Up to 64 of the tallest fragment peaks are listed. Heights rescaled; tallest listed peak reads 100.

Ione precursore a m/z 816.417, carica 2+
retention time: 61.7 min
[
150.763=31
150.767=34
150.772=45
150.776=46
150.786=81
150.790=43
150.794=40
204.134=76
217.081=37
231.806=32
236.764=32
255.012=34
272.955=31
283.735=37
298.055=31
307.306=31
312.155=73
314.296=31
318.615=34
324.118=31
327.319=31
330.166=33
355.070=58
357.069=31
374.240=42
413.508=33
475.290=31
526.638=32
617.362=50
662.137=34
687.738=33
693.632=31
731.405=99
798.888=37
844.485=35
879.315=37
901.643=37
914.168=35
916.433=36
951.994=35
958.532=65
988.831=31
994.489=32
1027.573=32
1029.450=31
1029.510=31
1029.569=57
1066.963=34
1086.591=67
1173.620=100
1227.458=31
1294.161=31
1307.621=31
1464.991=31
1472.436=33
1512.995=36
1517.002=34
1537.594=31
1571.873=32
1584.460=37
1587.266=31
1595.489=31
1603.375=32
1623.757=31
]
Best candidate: ESLESGANINAATAVGK, 99%
Chemical formula: C67H114N20O27
Calculated mass: 1630.8162 Da
Backbone bonds with an ion: 12 of 16
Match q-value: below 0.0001
Organism: Chlamydomonas reinhardtii
Measured neutral mass: 1630.819 Da
Residues the ladder does not order: E1-S2, A14-V15, G16-K17
Fragment annotation: y2 (204.13) | b2 (217.08) | b3-H2O (312.16) | b3 (330.17) | y4 (374.24) | y5 (475.29) | y7 (617.36) | y8 (731.41) | y9 (844.49) | y10 (958.53) | y11 (1029.57) | y12 (1086.59) | y13 (1173.62)

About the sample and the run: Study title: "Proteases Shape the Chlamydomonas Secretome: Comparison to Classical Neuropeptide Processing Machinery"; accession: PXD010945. The sample was sourced from Chlamydomonas reinhardtii. Sample conditions: material: soluble secretome of mating gametes; extract: SDS-PAGE gel slice, tryptic digest. Protease for the digest: trypsin. Recorded on Orbitrap Fusion.